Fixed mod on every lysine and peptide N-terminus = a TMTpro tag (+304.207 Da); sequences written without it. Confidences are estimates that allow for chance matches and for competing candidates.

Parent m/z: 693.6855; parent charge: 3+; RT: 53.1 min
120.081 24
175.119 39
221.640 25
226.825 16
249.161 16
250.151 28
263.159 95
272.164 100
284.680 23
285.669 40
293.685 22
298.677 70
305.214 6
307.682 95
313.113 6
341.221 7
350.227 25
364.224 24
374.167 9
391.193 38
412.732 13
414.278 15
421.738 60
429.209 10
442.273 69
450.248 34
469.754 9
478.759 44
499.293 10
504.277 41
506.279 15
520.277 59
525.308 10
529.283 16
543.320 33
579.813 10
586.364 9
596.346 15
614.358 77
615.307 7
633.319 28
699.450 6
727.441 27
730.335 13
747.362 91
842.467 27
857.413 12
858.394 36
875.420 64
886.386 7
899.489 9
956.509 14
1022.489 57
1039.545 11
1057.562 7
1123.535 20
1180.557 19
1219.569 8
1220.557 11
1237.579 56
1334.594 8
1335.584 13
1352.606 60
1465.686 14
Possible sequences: {"HTAIDGGTFQNEITDR": "secure, 99%"}
Modifications: only the fixed ones
Precursor mass error: -0.3 ppm
Intensity explained: 88%
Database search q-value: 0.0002
Observed mass: 2078.035 Da
Matched peaks: 120.08 = imm(F), 175.12 = y1, 221.64 = b1(2+), 263.16 = b2-H2O(2+), 272.16 = b2(2+), 298.68 = b3-H2O(2+), 305.21 = cleaved tag, 307.68 = b3(2+), 364.22 = b4(2+), 374.17 = y3-NH3, 391.19 = y3, 412.73 = b5-H2O(2+), 414.28 = a1, 421.74 = b5(2+), 429.21 = y7-H2O(2+), 442.27 = b1, 450.25 = b6(2+), 469.75 = b7-H2O(2+), 478.76 = b7(2+), 504.28 = y4, 520.28 = b8-H2O(2+), 525.31 = b2-H2O, 529.28 = b8(2+), 543.32 = b2, 586.36 = a3, 596.35 = b3-H2O, 614.36 = b3, 615.31 = y5-H2O, 633.32 = y5, 699.45 = a4, 727.44 = b4, 730.34 = y6-NH3, 747.36 = y6, 842.47 = b5, 857.41 = y7-H2O, 858.39 = y7-NH3, 875.42 = y7, 899.49 = b6, 956.51 = b7, 1022.49 = y8, 1039.55 = b8-H2O, 1057.56 = b8, 1123.54 = y9, 1180.56 = y10, 1219.57 = y11-H2O, 1220.56 = y11-NH3, 1237.58 = y11, 1334.59 = y12-H2O, 1335.58 = y12-NH3, 1352.61 = y12, 1465.69 = y13

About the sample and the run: The proteins had been digested by trypsin. Which instrument? Orbitrap Fusion Lumos.